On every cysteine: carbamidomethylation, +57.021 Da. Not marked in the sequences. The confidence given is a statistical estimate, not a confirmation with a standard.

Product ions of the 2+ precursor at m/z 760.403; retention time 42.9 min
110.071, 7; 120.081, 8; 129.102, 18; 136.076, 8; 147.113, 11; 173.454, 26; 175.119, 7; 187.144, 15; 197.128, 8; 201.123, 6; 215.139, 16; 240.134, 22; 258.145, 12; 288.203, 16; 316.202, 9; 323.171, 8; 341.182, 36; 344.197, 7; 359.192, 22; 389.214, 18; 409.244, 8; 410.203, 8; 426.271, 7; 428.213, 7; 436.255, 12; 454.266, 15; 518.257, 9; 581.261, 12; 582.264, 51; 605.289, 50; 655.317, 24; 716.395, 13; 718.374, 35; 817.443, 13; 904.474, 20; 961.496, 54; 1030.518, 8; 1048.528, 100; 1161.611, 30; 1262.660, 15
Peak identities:
ion	m/z
y1-H2O	129.102
y1	147.113
internal LT-CO	187.144
internal LT-H2O	197.128
internal SL	201.123
internal LT	215.139
b3-H2O	240.134
b3	258.145
b4-H2O	341.182
b4	359.192
y3	389.214
b5-H2O	454.266
y4	518.257
y5	605.289
y6	718.374
y7	817.443
y8	904.474
y9	961.496
y10-H2O	1030.518
y10	1048.528
y11	1161.611
y12	1262.660
Peptide matches: {"GSLTLSGSVISENQK": "confident"}
PTMs: none
Calculated mass: 1518.7890 Da
Backbone bonds with an ion: 11 of 14
Source protein: RND family protein (SMUL_0802, A0AA86DYW4)
Position in protein: 22-36
Precursor neutral mass: 1518.791 Da
Peptide ends: one end was not made by the enzyme

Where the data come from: The study's record names Sulfurospirillum multivorans and Sulfurospirillum cavolei NBRC 109482. Sample details: material: cells; extract: crude extract, short SDS gel cleanup. Proteolysis: trypsin. Instrument: Orbitrap Fusion, HCD.